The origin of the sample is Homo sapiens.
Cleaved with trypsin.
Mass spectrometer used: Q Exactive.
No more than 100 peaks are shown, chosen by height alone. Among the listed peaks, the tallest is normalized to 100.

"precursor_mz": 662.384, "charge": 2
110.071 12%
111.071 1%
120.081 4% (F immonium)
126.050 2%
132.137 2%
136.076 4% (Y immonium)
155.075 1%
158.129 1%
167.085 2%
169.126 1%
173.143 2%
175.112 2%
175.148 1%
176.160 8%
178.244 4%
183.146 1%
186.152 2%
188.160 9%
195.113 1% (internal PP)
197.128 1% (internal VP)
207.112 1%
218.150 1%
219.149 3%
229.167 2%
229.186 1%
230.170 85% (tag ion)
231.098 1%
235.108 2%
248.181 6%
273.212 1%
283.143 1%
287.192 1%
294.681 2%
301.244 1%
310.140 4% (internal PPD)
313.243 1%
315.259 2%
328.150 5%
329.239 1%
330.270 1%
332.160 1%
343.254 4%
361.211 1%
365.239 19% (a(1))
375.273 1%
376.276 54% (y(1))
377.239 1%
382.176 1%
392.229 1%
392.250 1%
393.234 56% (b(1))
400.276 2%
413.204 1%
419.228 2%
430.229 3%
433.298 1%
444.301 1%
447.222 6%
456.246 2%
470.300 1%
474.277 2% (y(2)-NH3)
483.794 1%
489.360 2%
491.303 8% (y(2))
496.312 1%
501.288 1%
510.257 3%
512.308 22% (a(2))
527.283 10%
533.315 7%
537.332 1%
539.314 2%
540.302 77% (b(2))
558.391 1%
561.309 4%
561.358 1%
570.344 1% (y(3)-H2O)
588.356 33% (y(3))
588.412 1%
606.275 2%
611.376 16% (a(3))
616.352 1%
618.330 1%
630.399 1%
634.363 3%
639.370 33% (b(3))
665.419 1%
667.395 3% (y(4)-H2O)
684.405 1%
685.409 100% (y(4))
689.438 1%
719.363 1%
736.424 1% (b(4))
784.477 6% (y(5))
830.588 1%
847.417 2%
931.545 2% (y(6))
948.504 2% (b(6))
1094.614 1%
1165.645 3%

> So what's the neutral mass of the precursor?
1322.753 Da, which is the difference m/z − 1.00728 multiplied by 2.

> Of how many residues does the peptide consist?
7 residues in total.

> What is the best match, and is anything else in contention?
[TMT6plex]-YFVPPDK[TMT6plex]
Match probability: 0.90
Alternatives: n/a

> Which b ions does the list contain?
b1, b2, b3, b4 and b6.

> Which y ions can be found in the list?
y1, y2, y3, y4, y5 and y6.

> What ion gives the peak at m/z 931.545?
The m/z 931.545 peak is y(6), meaning the last 6 residues (FVPPDK), charge 1+.